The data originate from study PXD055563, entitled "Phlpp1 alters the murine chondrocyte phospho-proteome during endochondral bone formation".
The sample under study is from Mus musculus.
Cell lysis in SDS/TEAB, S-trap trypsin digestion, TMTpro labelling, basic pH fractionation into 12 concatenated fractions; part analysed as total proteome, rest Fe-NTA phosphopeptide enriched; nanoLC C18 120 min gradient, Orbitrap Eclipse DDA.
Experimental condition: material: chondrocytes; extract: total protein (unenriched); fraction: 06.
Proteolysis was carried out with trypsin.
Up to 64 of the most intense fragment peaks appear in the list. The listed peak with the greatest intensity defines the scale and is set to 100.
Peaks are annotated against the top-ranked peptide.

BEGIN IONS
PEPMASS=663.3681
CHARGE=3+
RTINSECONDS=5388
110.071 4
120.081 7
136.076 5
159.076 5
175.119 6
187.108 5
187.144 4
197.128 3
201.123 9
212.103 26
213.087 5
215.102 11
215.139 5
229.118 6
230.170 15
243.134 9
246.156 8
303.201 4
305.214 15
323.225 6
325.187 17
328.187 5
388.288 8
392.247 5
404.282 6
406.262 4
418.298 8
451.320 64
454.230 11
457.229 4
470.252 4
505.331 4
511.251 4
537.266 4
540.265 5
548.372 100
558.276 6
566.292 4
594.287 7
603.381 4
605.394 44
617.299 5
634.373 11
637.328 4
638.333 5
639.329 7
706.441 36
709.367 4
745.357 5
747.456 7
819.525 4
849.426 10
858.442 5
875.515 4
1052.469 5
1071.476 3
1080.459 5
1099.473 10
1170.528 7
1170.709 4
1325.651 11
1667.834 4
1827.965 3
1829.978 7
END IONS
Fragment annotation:
internal GT 159.076
a2 187.108
internal TL-28 187.144
internal TL-18 197.128
internal DI-28 201.123
internal PN 212.103
b2 215.102
internal TL 215.139
internal DI 229.118
internal IE 243.134
y3^2 303.201
tag ion 305.214
internal PNL 325.187
b3 328.187
y1 451.320
internal PNLE 454.230
b4 457.229
internal PNLEG 511.251
b5-18 540.265
y2 548.372
b5 558.276
y3 605.394
y4 706.441
y5 819.525
First choice: VDIETPNLEGTLTGPK[TMTpro] - 99%
Chemical formula: C81[13C]7H147N19[15N]2O30 | Theoretical neutral mass: 1987.0798 Da | Intensity explained: 63% | Bond coverage: 9 of 15 | Protein match: AHNAK nucleoprotein (Ahnak, E9Q616) | Precursor neutral mass: 1987.082 Da | Residues whose order the peaks leave open: V1-D2, P6-T11